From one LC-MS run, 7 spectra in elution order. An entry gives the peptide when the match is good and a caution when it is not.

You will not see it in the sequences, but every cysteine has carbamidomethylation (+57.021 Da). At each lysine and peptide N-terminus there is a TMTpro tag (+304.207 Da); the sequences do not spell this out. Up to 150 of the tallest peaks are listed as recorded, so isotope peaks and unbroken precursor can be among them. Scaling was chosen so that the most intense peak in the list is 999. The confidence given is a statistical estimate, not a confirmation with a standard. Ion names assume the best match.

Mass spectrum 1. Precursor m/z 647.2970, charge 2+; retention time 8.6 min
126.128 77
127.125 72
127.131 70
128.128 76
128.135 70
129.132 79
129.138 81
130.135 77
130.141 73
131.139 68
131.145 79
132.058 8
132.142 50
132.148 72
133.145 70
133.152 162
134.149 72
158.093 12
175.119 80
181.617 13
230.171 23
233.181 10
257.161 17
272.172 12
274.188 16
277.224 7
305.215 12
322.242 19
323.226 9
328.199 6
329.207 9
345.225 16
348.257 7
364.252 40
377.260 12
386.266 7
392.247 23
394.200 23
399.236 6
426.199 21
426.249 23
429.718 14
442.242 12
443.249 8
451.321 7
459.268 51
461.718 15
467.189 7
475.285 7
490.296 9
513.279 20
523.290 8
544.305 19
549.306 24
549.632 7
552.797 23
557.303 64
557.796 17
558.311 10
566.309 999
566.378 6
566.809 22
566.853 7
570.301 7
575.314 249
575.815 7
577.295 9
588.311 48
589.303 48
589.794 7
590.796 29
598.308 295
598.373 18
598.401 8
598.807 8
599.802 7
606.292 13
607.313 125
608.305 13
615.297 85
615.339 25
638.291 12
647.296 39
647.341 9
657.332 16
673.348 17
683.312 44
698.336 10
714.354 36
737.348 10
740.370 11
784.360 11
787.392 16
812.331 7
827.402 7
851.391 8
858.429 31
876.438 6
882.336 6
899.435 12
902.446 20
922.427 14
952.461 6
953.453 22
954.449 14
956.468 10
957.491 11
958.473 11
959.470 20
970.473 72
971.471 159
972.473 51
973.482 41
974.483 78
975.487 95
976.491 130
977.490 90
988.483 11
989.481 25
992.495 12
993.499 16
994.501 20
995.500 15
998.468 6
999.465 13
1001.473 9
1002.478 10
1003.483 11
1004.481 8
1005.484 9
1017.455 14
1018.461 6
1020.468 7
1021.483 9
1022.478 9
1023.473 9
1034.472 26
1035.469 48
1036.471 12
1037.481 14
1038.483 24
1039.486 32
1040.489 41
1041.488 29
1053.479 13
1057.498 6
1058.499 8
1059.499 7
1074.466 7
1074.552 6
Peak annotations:
- 598.31: p-H3PO4++
- 133.15: reporter
- 615.30: p-CH4SO++
- 129.14: reporter
- 175.12: y1
- 129.13: reporter
- 131.15: reporter
- 130.14: reporter
- 126.13: reporter
- 128.13: reporter
- 130.14: reporter
- 127.13: reporter
- 134.15: reporter
- 132.15: reporter
- 127.13: reporter
- 133.15: reporter
- 128.14: reporter
- 131.14: reporter
- 459.27: y4
- 132.14: reporter
- 588.31: y5
- 364.25: a1
- 647.30: p++
- 392.25: b1
- 257.16: y2-NH3
- 657.33: y6-H3PO4
- 274.19: y2
- 345.23: y3
- 922.43: b6-H3PO4
- 608.31: b3-H3PO4
- 442.24: y4-NH3
- 305.22: whole tag
- 158.09: y1-NH3
- 638.29: p-H2O++
- 737.35: b4-H3PO4
- 598.81: p-H3PO4++ isotope
- 851.39: b5-H3PO4
- 443.25: y4-NH3 isotope
- 475.29: b2-CH4SO
- 570.30: y5-H2O
- 328.20: y3-NH3
Candidates:
- SM(ox)S(ph)ENAVR (confidence 95%)

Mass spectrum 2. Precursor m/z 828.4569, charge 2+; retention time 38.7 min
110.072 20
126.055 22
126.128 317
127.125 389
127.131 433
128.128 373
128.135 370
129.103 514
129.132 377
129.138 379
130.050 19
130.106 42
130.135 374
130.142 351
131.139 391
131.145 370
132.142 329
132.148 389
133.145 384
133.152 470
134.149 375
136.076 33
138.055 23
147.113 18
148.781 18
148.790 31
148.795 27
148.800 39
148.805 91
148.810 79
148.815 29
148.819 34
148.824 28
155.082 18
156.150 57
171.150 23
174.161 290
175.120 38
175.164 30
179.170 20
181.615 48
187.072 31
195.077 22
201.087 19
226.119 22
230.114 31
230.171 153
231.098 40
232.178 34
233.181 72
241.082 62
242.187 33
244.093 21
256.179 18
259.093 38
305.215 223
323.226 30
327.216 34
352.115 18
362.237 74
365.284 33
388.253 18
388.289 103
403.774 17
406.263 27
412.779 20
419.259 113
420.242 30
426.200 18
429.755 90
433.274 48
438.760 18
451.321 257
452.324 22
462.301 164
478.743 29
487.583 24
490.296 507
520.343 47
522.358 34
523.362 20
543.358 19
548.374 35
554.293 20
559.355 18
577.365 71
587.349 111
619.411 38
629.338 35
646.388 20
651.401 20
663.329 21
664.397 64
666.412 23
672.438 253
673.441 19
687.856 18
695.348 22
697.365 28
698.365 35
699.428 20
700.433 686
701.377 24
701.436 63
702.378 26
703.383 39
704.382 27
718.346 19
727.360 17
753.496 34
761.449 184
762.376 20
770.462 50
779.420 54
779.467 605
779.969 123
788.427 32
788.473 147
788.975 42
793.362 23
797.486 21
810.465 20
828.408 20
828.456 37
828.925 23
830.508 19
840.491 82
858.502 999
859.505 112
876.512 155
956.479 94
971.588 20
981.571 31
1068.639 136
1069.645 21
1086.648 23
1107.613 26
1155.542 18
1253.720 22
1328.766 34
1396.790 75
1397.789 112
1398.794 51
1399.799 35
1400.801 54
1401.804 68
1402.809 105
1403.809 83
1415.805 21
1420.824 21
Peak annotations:
- 858.50: y6-H3PO4
- 700.43: b5
- 779.47: p-H3PO4++
- 490.30: b3
- 133.15: reporter
- 127.13: reporter
- 131.14: reporter
- 127.13: reporter
- 132.15: reporter
- 133.15: reporter
- 129.14: reporter
- 129.13: reporter
- 134.15: reporter
- 130.14: reporter
- 128.13: reporter
- 128.14: reporter
- 131.15: reporter
- 130.14: reporter
- 132.14: reporter
- 126.13: reporter
- 451.32: y1
- 672.44: a5
- 305.22: whole tag
- 761.45: y5-H3PO4
- 462.30: a3
- 1068.64: y8-H3PO4
- 779.97: p-H3PO4++ isotope
- 419.26: b2
- 859.51: y6-H3PO4 isotope
- 587.35: b4
- 956.48: y6
- 429.76: y6-H3PO4++
- 362.24: b1
- 577.37: y3-H3PO4
- 664.40: y4-H3PO4
- 701.44: b5 isotope
- 520.34: y2-H3PO4
- 828.46: p++
- 981.57: b8
- 478.74: y6++
- 1107.61: b10-H3PO4
- 226.12: GAP internal
- 452.32: y1 isotope
- 797.49: b6
- 1069.65: y8-H3PO4 isotope
- 971.59: y7-H3PO4
- 762.38: y4
- 673.44: a5 isotope
- 559.36: a4
Candidates:
- GGAPLPPSGS(ph)K (confidence 99%)

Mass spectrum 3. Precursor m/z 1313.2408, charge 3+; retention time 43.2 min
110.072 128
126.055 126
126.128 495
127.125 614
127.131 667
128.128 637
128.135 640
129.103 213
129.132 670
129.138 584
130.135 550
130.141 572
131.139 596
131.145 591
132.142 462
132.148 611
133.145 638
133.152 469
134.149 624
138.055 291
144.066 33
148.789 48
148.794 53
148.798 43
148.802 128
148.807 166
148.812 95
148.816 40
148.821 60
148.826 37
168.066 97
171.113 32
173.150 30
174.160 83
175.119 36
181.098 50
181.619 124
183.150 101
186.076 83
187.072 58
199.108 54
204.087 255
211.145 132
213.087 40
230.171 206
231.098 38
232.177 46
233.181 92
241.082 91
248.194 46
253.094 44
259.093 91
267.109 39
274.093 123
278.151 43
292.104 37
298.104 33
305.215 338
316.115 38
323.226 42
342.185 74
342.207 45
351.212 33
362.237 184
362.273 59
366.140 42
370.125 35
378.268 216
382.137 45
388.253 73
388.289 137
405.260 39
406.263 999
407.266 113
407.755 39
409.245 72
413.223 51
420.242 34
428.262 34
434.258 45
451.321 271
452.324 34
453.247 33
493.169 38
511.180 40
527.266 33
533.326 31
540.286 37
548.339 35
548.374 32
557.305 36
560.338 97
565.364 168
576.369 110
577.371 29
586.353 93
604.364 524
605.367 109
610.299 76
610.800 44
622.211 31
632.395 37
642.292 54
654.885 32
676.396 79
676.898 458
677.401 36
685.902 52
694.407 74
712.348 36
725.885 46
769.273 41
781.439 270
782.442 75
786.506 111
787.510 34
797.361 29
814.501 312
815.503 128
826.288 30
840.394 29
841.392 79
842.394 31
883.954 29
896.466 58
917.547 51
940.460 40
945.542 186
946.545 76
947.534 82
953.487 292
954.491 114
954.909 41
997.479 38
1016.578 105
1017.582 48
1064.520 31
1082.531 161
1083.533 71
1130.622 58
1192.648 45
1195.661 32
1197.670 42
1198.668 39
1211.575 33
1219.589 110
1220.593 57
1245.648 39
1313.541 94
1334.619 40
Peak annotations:
- 406.26: b1
- 129.13: reporter
- 127.13: reporter
- 128.14: reporter
- 133.15: reporter
- 128.13: reporter
- 134.15: reporter
- 127.13: reporter
- 132.15: reporter
- 131.14: reporter
- 131.15: reporter
- 129.14: reporter
- 130.14: reporter
- 130.14: reporter
- 604.36: b3
- 126.13: reporter
- 133.15: reporter
- 132.14: reporter
- 305.22: whole tag
- 814.50: b5
- 953.49: y6
- 451.32: y1
- 781.44: y4
- 378.27: a1
- 945.54: b6
- 565.36: y2
- 1082.53: y7
- 211.15: PL internal
- 110.07: H immonium
- 815.50: b5 isotope
- 954.49: y6 isotope
- 407.27: b1 isotope
- 786.51: a5
- 1219.59: y8
- 576.37: a3
- 605.37: b3 isotope
- 1016.58: b7
- 183.15: PL-CO internal
- 586.35: b3-H2O
- 259.09: EE internal
- 241.08: EE-H2O internal
- 676.40: y3-H2O
- 610.30: y8++
- 946.55: b6 isotope
- 782.44: y4 isotope
- 342.19: PLM internal
- 694.41: y3
- 409.25: PTPL internal
- 1083.53: y7 isotope
- 187.07: GE internal
- 896.47: y5
- 1130.62: b8
- 1220.59: y8 isotope
- 199.11: PT internal
- 642.29: PLMAND internal
- 413.22: PLMA internal
- 917.55: a6
- 181.10: PT-H2O internal
- 1017.58: b7 isotope
- 382.14: EDH internal
- 253.09: DH internal
- 610.80: y8++ isotope
- 511.18: EEDH internal
- 213.09: TE-H2O internal
- 1334.62: y9
- 267.11: HE internal
- 1245.65: b9
- 231.10: TE internal
- 316.12: GEE internal
- 540.29: PTPLM internal
- 677.40: y3-H2O isotope
- 548.34: y2-NH3
- 787.51: a5 isotope
- 452.32: y1 isotope
- 298.10: GEE-H2O internal
- 527.27: PLMAN internal
- 171.11: PT-CO internal
- 1064.52: y7-H2O
- 577.37: a3 isotope
Candidates:
- TPTPLMANDS(ph)TETSEAGEEEEDHEGDSENK (confidence 50%)
- TPTPLMANDSTETS(ph)EAGEEEEDHEGDSENK (confidence 20%)
- TPTPLMANDST(ph)ETSEAGEEEEDHEGDSENK (confidence 15%)
- TPTPLMANDSTET(ph)SEAGEEEEDHEGDSENK (confidence 10%)

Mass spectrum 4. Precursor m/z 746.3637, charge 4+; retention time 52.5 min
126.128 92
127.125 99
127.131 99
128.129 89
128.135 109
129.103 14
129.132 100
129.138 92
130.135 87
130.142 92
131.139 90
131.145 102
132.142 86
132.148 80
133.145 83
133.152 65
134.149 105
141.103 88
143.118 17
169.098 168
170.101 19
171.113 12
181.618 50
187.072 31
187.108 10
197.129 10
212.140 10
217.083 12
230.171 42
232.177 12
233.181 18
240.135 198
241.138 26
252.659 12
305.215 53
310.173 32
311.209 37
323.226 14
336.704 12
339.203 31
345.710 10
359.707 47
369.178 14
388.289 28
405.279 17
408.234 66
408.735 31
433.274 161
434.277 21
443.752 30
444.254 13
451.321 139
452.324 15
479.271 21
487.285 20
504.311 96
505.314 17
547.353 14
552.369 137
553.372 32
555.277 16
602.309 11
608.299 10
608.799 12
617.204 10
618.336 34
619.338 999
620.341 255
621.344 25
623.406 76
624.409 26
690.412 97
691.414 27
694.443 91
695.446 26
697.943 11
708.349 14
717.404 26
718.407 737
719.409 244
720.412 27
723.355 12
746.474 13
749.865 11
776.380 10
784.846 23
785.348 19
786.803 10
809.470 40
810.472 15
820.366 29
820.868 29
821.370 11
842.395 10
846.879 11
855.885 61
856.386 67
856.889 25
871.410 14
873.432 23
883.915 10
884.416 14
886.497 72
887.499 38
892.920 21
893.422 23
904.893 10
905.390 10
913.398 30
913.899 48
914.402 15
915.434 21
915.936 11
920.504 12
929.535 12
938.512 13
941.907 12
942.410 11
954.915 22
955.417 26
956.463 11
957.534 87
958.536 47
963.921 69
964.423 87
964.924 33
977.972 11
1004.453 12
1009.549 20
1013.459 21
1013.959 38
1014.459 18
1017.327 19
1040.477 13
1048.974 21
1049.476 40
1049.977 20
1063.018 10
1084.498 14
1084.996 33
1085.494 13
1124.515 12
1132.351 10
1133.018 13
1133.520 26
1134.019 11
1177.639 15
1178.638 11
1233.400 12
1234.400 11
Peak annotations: no ion series assigned
Candidates: no reliable match

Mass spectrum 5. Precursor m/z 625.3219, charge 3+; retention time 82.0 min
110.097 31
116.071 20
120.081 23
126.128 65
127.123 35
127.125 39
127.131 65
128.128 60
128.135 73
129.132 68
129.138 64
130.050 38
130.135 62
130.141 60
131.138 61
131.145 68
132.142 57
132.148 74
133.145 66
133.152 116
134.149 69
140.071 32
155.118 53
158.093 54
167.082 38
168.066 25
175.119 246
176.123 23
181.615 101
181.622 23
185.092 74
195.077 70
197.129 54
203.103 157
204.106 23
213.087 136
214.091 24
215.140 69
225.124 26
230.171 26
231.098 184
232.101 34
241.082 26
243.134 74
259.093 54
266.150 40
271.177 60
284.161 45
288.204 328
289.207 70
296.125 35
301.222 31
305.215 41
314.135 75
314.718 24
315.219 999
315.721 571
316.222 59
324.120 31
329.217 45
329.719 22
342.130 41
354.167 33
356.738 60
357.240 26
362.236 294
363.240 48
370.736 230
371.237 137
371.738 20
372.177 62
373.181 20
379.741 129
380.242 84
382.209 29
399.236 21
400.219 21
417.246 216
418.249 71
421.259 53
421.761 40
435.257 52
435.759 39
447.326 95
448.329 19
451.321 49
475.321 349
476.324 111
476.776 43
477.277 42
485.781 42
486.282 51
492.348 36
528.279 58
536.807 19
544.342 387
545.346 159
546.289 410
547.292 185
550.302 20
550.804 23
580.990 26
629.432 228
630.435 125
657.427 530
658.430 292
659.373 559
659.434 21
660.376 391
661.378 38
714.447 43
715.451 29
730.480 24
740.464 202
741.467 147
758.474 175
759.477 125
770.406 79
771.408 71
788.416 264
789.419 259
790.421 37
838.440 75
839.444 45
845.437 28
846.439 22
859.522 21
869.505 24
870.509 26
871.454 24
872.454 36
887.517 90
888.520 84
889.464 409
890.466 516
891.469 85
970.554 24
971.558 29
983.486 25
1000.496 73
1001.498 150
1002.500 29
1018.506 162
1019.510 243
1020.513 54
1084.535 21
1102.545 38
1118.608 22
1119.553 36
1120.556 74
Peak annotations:
- 659.37: y5
- 657.43: b4-H3PO4
- 546.29: y4
- 889.46: y7
- 660.38: y5 isotope
- 544.34: b3-H3PO4
- 475.32: b2
- 288.20: y2
- 362.24: b1
- 658.43: b4-H3PO4 isotope
- 788.42: y6
- 789.42: y6 isotope
- 175.12: y1
- 417.25: y3
- 547.29: y4 isotope
- 231.10: TE internal
- 758.47: b5-H3PO4
- 1018.51: y8
- 545.35: b3-H3PO4 isotope
- 203.10: TE-CO internal
- 213.09: TE-H2O internal
- 759.48: b5-H3PO4 isotope
- 133.15: reporter
- 476.32: b2 isotope
- 447.33: a2
- 887.52: b6-H3PO4
- 888.52: b6-H3PO4 isotope
- 770.41: y6-H2O
- 838.44: b5-H2O
- 243.13: EL internal
- 132.15: reporter
- 128.14: reporter
- 1000.50: y8-H2O
- 418.25: y3 isotope
- 771.41: y6-H2O isotope
- 289.21: y2 isotope
- 134.15: reporter
- 215.14: LT internal
- 131.15: reporter
- 129.13: reporter
- 133.15: reporter
- 126.13: reporter
- 127.13: reporter
- 129.14: reporter
- 130.14: reporter
- 372.18: ELE internal
- 131.14: reporter
- 130.14: reporter
- 271.18: y2-NH3
- 128.13: reporter
- 528.28: y4-H2O
- 132.14: reporter
- 259.09: EE internal
- 158.09: y1-NH3
- 197.13: LT-H2O internal
- 363.24: b1 isotope
- 839.44: b5-H2O isotope
- 305.22: whole tag
- 127.13: reporter
- 661.38: y5 2nd isotope
- 790.42: y6 2nd isotope
- 1119.55: y9
- 127.12: reporter
- 232.10: TE internal isotope
- 354.17: ELE-H2O internal
- 225.12: EL-H2O internal
- 241.08: EE-H2O internal
- 214.09: TE-H2O internal isotope
- 871.45: y7-H2O
- 204.11: TE-CO internal isotope
- 176.12: y1 isotope
- 659.43: b4-H3PO4 2nd isotope
- 399.24: y3-H2O
- 400.22: y3-NH3
- 373.18: ELE internal isotope
- 448.33: a2 isotope
Candidates:
- GLS(ph)LTETELEELR (confidence 99%)

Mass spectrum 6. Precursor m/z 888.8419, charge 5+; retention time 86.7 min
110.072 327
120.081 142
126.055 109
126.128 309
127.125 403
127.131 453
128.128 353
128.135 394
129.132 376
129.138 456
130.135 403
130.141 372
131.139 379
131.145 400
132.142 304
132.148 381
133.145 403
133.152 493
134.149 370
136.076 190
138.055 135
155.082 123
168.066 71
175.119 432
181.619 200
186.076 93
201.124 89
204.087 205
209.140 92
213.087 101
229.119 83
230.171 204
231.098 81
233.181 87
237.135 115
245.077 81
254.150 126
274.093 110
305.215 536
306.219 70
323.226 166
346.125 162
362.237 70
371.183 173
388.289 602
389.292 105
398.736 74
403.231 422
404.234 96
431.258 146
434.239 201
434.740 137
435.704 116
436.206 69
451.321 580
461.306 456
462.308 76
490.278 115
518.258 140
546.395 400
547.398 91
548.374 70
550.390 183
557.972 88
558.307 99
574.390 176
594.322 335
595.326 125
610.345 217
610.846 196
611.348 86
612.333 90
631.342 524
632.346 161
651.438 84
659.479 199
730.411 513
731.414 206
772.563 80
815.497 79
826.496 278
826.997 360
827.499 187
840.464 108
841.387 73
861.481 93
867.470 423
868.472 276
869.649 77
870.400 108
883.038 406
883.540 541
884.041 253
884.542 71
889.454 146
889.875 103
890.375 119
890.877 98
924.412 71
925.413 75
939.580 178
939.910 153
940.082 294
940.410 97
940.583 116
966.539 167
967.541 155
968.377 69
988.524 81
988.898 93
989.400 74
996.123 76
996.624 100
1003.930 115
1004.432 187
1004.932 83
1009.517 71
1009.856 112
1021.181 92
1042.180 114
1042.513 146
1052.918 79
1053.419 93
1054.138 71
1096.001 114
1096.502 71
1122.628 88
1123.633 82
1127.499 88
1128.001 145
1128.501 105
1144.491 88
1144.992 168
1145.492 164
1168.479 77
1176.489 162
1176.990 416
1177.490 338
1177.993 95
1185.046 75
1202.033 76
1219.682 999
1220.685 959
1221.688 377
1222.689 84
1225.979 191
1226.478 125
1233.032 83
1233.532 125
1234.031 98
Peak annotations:
- 1219.68: y11
- 1220.69: y11 isotope
- 883.54: y13++ isotope
- 305.22: whole tag
- 631.34: y5
- 730.41: y6
- 133.15: reporter
- 129.14: reporter
- 127.13: reporter
- 175.12: y1
- 867.47: y7
- 403.23: y3
- 1176.99: b17-H3PO4++ isotope
- 883.04: y13++
- 130.14: reporter
- 127.13: reporter
- 133.15: reporter
- 131.15: reporter
- 128.14: reporter
- 132.15: reporter
- 131.14: reporter
- 1221.69: y11 2nd isotope
- 129.13: reporter
- 130.14: reporter
- 134.15: reporter
- 827.00: y12++ isotope
- 128.13: reporter
- 1177.49: b17-H3PO4++ 2nd isotope
- 594.32: b3-H3PO4
- 110.07: H immonium
- 126.13: reporter
- 132.14: reporter
- 940.08: y14++ isotope
- 826.50: y12++
- 868.47: y7 isotope
- 884.04: y13++ 2nd isotope
- 610.35: y11++
- 731.41: y6 isotope
- 434.24: y7++
- 659.48: ILK internal
- 610.85: y11++ isotope
- 136.08: Y immonium
- 1004.43: b14-H3PO4++ isotope
- 827.50: y12++ 2nd isotope
- 939.58: y14++
- 966.54: y8
- 1176.49: b17-H3PO4++
- 346.13: TED internal
- 632.35: y5 isotope
- 967.54: y8 isotope
- 431.26: b2-H3PO4
- 518.26: y4
- 434.74: y7++ isotope
- 254.15: PGV internal
- 1233.53: b18-H3PO4++ isotope
- 595.33: b3-H3PO4 isotope
- 940.58: y14++ 2nd isotope
- 490.28: PGVVH internal
- 1003.93: b14-H3PO4++
- 870.40: b5-H3PO4
- 996.62: y15++ isotope
- 1234.03: b18-H3PO4++ 2nd isotope
- 404.23: y3 isotope
- 1177.99: b17-H3PO4++ 3rd isotope
- 1053.42: b14++ isotope
- 1122.63: y10
- 611.35: y11++ 2nd isotope
- 1222.69: y11 3rd isotope
- 1004.93: b14-H3PO4++ 2nd isotope
- 1233.03: b18-H3PO4++
- 1123.63: y10 isotope
- 772.56: LILK internal
- 1052.92: b14++
- 996.12: y15++
- 884.54: y13++ 3rd isotope
- 362.24: b1
- 306.22: whole tag isotope
- 968.38: b5
Candidates:
- GS(ph)YM(ox)EVEDNRS(ph)QVETEDLILKPGVVHVIDIDR (confidence 95%)

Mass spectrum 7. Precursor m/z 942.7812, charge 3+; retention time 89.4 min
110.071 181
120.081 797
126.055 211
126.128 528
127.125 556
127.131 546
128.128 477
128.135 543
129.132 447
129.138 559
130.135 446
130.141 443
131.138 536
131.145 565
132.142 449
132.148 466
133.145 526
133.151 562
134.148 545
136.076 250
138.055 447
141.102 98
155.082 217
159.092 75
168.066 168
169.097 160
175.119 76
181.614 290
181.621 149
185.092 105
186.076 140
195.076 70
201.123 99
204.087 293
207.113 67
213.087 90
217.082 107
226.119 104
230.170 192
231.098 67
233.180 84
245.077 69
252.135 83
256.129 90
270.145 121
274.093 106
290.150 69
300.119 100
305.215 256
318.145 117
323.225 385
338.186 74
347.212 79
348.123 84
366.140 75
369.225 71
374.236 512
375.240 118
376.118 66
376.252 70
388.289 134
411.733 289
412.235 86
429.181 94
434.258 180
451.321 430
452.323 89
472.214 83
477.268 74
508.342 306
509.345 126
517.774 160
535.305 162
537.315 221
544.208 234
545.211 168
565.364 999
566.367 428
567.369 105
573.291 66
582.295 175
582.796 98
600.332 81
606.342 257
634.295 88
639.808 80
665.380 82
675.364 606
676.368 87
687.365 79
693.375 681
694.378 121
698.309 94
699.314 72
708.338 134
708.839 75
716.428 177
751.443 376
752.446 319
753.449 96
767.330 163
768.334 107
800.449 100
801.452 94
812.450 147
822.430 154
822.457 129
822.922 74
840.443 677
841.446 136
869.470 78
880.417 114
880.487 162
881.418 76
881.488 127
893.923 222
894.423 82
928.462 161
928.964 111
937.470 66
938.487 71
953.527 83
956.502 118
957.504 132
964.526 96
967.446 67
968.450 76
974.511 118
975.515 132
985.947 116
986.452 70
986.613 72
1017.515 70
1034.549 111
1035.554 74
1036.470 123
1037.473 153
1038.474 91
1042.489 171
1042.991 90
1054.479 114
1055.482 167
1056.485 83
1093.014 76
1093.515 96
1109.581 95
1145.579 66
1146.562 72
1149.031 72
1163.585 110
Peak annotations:
- 565.36: y3
- 131.15: reporter
- 133.15: reporter
- 129.14: reporter
- 127.13: reporter
- 127.13: reporter
- 134.15: reporter
- 128.14: reporter
- 131.14: reporter
- 126.13: reporter
- 133.15: reporter
- 128.13: reporter
- 132.15: reporter
- 132.14: reporter
- 129.13: reporter
- 130.14: reporter
- 130.14: reporter
- 451.32: y1
- 566.37: y3 isotope
- 751.44: y4
- 752.45: y4 isotope
- 508.34: y2
- 305.22: whole tag
- 767.33: b4-H2O
- 880.49: y5
- 975.52: b7-H3PO4 isotope
- 881.49: y5 isotope
- 509.35: y2 isotope
- 974.51: b7-H3PO4
- 1054.48: b7-H2O
- 880.42: b5-H2O
- 768.33: b4-H2O isotope
- 567.37: y3 2nd isotope
- 800.45: b5-H3PO4
- 753.45: y4 2nd isotope
- 801.45: b5-H3PO4 isotope
- 698.31: b3
- 452.32: y1 isotope
- 472.21: b1
- 600.33: b3-H3PO4
- 687.37: b4-H3PO4
- 881.42: b5-H2O isotope
- 968.45: b6-H2O isotope
- 159.09: W immonium
- 699.31: b3 isotope
- 967.45: b6-H2O
Candidates:
- S(ph)PESLSSPAMEDLAM(ox)EWGGK (confidence 65%)
- S(ph)PESLSSPAM(ox)EDLAMEWGGK (confidence 35%)

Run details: Taxonomy: Mus musculus. The study tests whether chronic continuous hypoxia (11% oxygen) prevents neurodegeneration in a mouse Parkinson's disease model made by intrastriatal injection of alpha-synuclein preformed fibrils, with alpha-synuclein monomer as the control. Substantia nigra proteomes and phosphoproteomes from four groups (monomer or fibril injection, each under normoxia or hypoxia) were quantified by TMTpro multiplexing. Recorded for this sample: strain: C57BL/6J; material: substantia nigra; extract: phosphopeptide enrichment (Fe-NTA); method: TMTpro multiplex, Orbitrap LC-MS/MS; mixed conditions: alpha-synuclein monomer or preformed fibril injection, normoxia (21% oxygen) or hypoxia (11% oxygen). The proteins underwent trypsin digestion. Fragmentation = HCD.